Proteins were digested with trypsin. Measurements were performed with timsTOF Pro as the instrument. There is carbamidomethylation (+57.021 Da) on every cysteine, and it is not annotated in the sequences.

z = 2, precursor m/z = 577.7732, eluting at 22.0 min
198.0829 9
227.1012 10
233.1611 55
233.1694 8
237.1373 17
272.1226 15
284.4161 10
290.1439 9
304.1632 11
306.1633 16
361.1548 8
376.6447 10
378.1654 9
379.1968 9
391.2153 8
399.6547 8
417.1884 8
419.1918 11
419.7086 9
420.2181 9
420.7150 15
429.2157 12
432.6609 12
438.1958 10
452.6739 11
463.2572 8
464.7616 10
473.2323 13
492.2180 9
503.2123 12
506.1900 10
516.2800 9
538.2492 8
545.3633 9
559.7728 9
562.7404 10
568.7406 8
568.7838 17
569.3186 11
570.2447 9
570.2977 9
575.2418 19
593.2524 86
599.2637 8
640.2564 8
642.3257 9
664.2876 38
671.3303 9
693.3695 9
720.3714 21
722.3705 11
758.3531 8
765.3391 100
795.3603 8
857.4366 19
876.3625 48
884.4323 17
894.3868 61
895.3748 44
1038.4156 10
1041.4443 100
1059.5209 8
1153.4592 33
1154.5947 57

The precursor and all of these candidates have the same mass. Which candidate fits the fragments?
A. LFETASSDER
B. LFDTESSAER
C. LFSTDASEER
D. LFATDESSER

Final answer: A, LFETASSDER. Matching the b and y ions to the spectrum gives 7 for A, 3 for B, 3 for C and 3 for D.

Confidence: very high
Annotated peaks: 1041.4443 is y9; 765.3391 is y7; 593.2524 is y5; 894.3868 is y8; 233.1611 is a2; 876.3625 is y8-H2O; 664.2876 is y6; 575.2418 is y5-H2O; 473.2323 is b4-H2O; 304.1632 is y2; 419.1918 is y3; 378.1654 is FET internal